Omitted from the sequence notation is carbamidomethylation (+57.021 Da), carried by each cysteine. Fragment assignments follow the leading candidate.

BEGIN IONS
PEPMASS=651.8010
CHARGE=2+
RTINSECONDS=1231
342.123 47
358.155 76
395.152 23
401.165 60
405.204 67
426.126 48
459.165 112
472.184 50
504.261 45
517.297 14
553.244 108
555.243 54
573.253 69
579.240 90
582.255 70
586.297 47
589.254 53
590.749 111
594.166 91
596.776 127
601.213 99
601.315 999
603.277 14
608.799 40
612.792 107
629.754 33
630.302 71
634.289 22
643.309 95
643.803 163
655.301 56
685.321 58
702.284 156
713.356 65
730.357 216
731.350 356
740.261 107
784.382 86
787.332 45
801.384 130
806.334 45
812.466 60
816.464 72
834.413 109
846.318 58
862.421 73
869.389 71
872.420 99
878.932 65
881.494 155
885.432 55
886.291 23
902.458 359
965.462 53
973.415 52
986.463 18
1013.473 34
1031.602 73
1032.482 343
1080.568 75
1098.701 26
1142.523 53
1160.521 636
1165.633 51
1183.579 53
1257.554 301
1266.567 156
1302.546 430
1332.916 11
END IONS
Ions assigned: b3 at 401.165, y3 at 405.204, y4 at 504.261, b5-H2O at 555.243, b5 at 573.253, y5 at 601.315, b6 at 702.284, y6 at 730.357, y7-NH3 at 784.382, y7 at 801.384, y8-NH3 at 885.432, y8 at 902.458, y9-H2O at 1013.473, y10-H2O at 1142.523, y10 at 1160.521
Likeliest peptide: (carb)-VEETAEPVEEK 85%
Mods: carbamylation on the N-terminus
Elemental formula: C54H87N13O24
Calculated monoisotopic mass: 1301.5987 Da
Explained intensity: 38%
Backbone bonds with an ion: 7 of 10
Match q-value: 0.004
Residues whose order the peaks leave open: E9-K11

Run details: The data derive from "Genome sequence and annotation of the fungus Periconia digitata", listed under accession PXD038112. Sample source (organism): Periconia digitata. Proteolysis was carried out with trypsin. Spectra from timsTOF Pro.